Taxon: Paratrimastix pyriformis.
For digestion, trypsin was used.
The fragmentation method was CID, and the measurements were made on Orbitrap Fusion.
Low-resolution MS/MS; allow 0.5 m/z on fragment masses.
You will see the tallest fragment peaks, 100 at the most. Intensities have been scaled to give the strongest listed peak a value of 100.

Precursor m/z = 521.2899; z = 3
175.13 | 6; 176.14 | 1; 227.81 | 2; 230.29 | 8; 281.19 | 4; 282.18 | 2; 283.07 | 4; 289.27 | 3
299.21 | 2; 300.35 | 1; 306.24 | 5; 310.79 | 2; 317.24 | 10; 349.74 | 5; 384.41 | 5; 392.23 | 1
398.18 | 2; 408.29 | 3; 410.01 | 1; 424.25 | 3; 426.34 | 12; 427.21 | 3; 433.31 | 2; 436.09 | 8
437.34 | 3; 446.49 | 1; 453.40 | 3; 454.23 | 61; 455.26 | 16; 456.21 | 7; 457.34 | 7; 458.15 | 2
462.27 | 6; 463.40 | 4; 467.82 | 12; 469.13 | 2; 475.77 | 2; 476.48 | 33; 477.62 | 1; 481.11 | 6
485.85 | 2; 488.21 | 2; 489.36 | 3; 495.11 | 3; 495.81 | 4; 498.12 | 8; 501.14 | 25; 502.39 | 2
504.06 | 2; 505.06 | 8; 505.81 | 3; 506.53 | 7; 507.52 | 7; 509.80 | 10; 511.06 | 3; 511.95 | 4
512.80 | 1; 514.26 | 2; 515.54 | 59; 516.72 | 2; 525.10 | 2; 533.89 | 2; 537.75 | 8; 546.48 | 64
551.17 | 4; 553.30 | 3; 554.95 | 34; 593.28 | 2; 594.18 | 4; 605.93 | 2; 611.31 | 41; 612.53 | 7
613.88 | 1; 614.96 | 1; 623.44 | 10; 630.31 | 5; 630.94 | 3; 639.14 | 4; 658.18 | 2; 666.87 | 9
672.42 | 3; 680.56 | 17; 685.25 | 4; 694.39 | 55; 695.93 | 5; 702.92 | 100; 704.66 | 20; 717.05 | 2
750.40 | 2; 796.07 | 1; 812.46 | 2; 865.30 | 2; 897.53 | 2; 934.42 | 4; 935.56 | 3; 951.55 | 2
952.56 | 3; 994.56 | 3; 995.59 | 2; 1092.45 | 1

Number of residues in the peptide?
12 residues.

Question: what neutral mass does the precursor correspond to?
The m/z less the proton mass (1.00728), all multiplied by 3, is 1560.848 Da.

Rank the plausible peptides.
  [TMT6plex]-SHPPFRPGPGQR (secure)

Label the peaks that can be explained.
175.13 is y1+ | 611.31 is y6+ | 306.24 is y6++ | 384.41 is y7++ | 554.95 is y10++ | 623.44 is y11++ | 317.24 is b1+ | 454.23 is b2+ | 551.17 is b3+ | 476.48 is b6++ | 553.30 is b8++ | 694.39 is b11++ | 436.09 is b2-H2O+ | 289.27 is a1+ | 426.34 is a2+ | 515.54 is parent-H2O+++ | 455.26 is b2+ iso1